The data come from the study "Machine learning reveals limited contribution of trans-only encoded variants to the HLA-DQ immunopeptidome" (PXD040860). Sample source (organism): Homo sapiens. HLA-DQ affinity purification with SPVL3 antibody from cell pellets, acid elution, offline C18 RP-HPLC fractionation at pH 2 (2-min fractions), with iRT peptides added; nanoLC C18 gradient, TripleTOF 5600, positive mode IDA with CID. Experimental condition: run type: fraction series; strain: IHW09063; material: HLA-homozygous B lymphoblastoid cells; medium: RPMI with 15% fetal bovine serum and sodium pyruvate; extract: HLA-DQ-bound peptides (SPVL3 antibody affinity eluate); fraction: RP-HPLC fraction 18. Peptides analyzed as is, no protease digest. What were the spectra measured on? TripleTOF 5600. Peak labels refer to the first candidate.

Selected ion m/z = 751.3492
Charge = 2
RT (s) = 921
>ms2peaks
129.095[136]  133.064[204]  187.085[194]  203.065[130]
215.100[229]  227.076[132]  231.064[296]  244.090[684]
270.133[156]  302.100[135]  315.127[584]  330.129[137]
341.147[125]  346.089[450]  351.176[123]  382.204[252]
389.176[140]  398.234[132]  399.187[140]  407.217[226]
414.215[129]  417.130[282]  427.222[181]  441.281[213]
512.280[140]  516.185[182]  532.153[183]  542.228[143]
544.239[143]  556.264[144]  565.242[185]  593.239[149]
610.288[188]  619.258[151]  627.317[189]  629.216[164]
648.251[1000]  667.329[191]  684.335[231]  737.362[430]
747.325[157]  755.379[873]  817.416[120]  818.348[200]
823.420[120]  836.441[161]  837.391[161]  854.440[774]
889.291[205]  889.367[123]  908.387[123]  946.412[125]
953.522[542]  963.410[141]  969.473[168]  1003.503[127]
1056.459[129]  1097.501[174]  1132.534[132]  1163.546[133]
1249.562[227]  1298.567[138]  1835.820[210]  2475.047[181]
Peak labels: 133.064 = y1, 648.251 = y6, 747.325 = y7, 818.348 = y8, 946.412 = y9, 244.090 = b2, 315.127 = b3, 556.264 = b5, 684.335 = b6, 755.379 = b7, 854.440 = b8, 953.522 = b9, 1298.567 = b12, 302.100 = y3-NH3, 417.130 = y4-NH3, 532.153 = y5-NH3, 1056.459 = y10-H2O, 667.329 = b6-NH3, 737.362 = b7-H2O, 836.441 = b8-H2O, 837.391 = b8-NH3, 203.065 = internal-DD-CO, 215.100 = internal-VD, 231.064 = internal-DD, 330.129 = internal-VDD, 346.089 = internal-DDD
Plausible peptides:
1. DQALQQAVVDDDAN, probability 99%
Chemical formula: C60H96N18O27 | Explained intensity: 58% | Bonds covered: 9 of 13 | Order not fixed by the main ion series: D1-Q2, L4-Q5